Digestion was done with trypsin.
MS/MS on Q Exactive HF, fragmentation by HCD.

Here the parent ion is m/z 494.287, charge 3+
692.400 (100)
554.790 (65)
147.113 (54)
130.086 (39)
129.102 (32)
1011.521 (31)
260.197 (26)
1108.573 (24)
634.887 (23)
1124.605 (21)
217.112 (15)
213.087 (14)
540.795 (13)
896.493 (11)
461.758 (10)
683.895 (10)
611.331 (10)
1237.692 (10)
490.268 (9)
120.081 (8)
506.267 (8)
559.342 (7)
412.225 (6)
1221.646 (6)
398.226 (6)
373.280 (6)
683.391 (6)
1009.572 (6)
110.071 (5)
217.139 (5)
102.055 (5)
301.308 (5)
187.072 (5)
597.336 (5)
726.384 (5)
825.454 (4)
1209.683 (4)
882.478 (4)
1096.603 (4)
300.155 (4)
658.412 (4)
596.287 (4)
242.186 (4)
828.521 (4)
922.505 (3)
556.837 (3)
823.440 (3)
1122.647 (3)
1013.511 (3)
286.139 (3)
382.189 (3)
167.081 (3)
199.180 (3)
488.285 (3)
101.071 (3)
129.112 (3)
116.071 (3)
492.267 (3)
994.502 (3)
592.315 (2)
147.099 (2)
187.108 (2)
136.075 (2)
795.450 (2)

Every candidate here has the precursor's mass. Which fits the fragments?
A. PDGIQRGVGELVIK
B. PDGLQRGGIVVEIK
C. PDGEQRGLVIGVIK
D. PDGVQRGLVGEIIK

The answer is D, PDGVQRGLVGEIIK. Compare the matched b and y ions: 10 for A, 7 for B, 7 for C and 19 for D.

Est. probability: 99%
Assigned peaks:
147.113  y_1
260.197  y_2
373.280  y_3
559.342  y_5
658.412  y_6
828.521  y_8
556.837  y_10++
634.887  y_12++
692.400  y_13++
213.087  b_2
823.440  b_8
412.225  b_8++
922.505  b_9
461.758  b_9++
490.268  b_10++
1108.573  b_11
554.790  b_11++
1221.646  b_12
611.331  b_12++
129.102  y_1-H2O
130.086  y_1-NH3
242.186  y_2-H2O
683.391  y_13-H2O++
795.450  a_8
488.285  prec-H2O+++
187.072  internal GE
286.139  internal VGE
300.155  internal GEI
101.071  immonium Q
102.055  immonium E
129.112  immonium R